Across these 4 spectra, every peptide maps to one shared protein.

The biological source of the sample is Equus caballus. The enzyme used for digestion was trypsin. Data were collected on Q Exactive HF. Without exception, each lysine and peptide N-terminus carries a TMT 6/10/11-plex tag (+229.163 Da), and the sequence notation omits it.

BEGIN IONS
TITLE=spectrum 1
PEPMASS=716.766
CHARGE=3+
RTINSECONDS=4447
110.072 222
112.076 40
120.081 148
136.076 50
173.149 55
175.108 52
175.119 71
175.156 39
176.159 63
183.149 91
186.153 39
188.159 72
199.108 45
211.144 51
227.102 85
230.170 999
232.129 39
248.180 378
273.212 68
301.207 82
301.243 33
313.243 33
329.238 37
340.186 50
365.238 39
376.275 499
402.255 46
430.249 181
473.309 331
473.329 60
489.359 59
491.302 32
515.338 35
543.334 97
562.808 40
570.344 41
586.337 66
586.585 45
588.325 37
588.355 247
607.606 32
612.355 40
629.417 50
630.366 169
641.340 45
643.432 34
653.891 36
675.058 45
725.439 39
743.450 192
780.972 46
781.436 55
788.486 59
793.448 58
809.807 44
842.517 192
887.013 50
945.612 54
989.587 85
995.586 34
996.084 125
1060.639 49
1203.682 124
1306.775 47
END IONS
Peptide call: AELSLVFVDKPDK
Est. probability: 99%
Next best: none
Peaks accounted for: 230.170 (cleaved tag), 376.275 (y(1)), 473.309 (y(4)++), 588.355 (y(3)), 743.450 (b(5)), 842.517 (b(6)), 430.249 (b(2)), 630.366 (b(4)), 120.081 (F immonium), 1203.682 (b(9)), 543.334 (b(3)), 989.587 (b(7)), 301.207 (b(1)), 273.212 (a(1)), 945.612 (y(4)), 887.013 (b(12)++), 1060.639 (y(5)), 1306.775 (y(7)), 780.972 (b(10)++), 402.255 (a(2)), 570.344 (y(3)-H2O), 612.355 (b(4)-H2O), 725.439 (b(5)-H2O), 653.891 (y(7)++), 515.338 (a(3)), 491.302 (y(2))

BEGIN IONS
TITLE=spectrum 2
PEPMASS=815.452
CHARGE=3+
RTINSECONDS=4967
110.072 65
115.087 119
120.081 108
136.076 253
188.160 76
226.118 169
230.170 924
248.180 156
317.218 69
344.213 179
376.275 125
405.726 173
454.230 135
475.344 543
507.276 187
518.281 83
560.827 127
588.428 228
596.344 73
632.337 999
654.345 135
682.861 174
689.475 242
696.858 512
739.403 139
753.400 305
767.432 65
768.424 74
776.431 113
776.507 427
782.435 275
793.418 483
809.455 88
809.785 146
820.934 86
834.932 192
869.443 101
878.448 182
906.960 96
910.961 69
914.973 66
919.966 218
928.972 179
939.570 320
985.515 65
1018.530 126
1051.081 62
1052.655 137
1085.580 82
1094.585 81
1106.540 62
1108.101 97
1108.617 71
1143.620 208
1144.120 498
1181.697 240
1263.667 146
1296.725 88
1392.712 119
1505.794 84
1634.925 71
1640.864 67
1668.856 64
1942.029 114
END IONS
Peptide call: NYFRPQIDELYSTIKV
Est. probability: 99%
Next best: none
Peaks accounted for: 632.337 (b(8)++), 230.170 (cleaved tag), 475.344 (y(2)), 696.858 (b(9)++), 793.418 (b(4)-NH3), 776.507 (y(5)), 939.570 (y(6)), 753.400 (b(10)++), 136.076 (Y immonium), 689.475 (y(4)), 1181.697 (y(8)), 588.428 (y(3)), 919.966 (b(13)-H2O++), 834.932 (b(11)++), 507.276 (b(2)), 878.448 (b(12)++), 344.213 (b(1)), 928.972 (b(13)++), 405.726 (b(4)++), 226.118 (int PQ), 809.785 (p-NH3+++), 1263.667 (b(8)), 1052.655 (y(7)), 654.345 (b(3)), 454.230 (int PQID), 1018.530 (b(6)-NH3), 1392.712 (b(9)), 120.081 (F immonium), 869.443 (b(12)-H2O++), 809.455 (p-H2O+++), 1296.725 (y(9)), 1505.794 (b(10)), 518.281 (b(6)++), 1634.925 (y(12)), 1640.864 (a(11)), 985.515 (b(14)++), 1668.856 (b(11)), 1051.081 (y(15)++)

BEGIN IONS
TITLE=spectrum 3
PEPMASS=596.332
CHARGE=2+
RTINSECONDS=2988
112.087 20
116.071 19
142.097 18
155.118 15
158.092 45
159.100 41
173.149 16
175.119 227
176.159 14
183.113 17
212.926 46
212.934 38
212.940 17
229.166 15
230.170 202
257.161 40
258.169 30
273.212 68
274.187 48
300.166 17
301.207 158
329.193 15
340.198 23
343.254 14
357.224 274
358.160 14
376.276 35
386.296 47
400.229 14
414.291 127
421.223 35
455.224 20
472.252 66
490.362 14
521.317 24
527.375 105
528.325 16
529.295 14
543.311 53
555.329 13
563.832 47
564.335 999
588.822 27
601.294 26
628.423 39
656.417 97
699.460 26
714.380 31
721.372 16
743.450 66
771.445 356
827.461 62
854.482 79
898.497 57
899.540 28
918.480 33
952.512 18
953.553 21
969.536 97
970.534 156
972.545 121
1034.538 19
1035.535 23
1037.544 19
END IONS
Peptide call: AILEDM[Oxidation]VR
Est. probability: 99%
Next best: none
Peaks accounted for: 564.335 (p-CH4SO++), 771.445 (b(5)), 357.224 (y(3)-CH4SO), 175.119 (y(1)), 230.170 (cleaved tag), 301.207 (b(1)), 414.291 (b(2)), 527.375 (b(3)), 656.417 (b(4)), 854.482 (b(6)-CH4SO), 273.212 (a(1)), 743.450 (a(5)), 472.252 (y(4)-CH4SO), 827.461 (y(7)-CH4SO), 274.187 (y(2)), 386.296 (a(2)), 158.092 (y(1)-NH3), 257.161 (y(2)-NH3), 628.423 (a(4)), 421.223 (y(3)), 918.480 (b(6)), 714.380 (y(6)-CH4SO), 601.294 (y(5)-CH4SO), 953.553 (b(7)-CH4SO), 112.087 (R-NH3 immonium), 358.160 (int LED)

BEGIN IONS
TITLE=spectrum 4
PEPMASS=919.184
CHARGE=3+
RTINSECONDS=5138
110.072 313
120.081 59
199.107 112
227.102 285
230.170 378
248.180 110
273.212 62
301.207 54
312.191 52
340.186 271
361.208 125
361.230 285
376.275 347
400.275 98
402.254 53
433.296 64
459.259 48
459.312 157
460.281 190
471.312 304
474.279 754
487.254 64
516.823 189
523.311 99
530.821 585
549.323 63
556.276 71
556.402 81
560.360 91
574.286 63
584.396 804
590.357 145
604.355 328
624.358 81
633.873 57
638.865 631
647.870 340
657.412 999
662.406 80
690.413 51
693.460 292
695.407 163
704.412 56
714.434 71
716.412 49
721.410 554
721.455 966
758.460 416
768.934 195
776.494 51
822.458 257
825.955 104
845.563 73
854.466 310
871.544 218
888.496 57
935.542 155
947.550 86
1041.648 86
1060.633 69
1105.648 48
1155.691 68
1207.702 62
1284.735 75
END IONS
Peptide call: GIALHPELFSIENGLLTPTM[Oxidation]K
Est. probability: 99%
Next best: none
Peaks accounted for: 657.412 (y(4)-CH4SO), 721.455 (b(5)), 584.396 (b(4)), 474.279 (b(7)++), 638.865 (b(10)-H2O++), 530.821 (b(8)++), 721.410 (y(4)), 758.460 (y(5)-CH4SO), 230.170 (cleaved tag), 376.275 (y(1)), 647.870 (b(10)++), 604.355 (b(9)++), 110.072 (H immonium), 854.466 (b(14)++), 471.312 (b(3)), 693.460 (a(5)), 227.102 (int PE), 361.230 (b(5)++), 340.186 (int PEL), 822.458 (y(5)), 871.544 (y(6)-CH4SO), 768.934 (b(12)++), 695.407 (b(11)-H2O++), 459.312 (y(2)-CH4SO), 935.542 (y(6)), 361.208 (y(4)++), 199.107 (int TP), 825.955 (b(13)++), 523.311 (y(2)), 400.275 (b(2)), 560.360 (y(3)-CH4SO), 947.550 (b(7)), 1041.648 (y(8)-CH4SO), 556.402 (a(4)), 624.358 (y(3)), 1284.735 (y(10)-CH4SO), 1060.633 (b(8)), 1155.691 (y(9)-CH4SO), 487.254 (int PELF), 574.286 (int PELFS), 1207.702 (b(9)), 120.081 (F immonium), 704.412 (b(11)++), 312.191 (int LTP), 1105.648 (y(8))

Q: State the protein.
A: Long-chain-fatty-acid--CoA ligase (ACSL1, A0A9L0S9A9).

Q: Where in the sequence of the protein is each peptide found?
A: AELSLVFVDKPDK (235-247), AILEDMVR (675-682), GIALHPELFSIENGLLTPTMK (697-717), NYFRPQIDELYSTIKV (725-740).

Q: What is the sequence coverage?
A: In residues: 58 of 740, or 8%.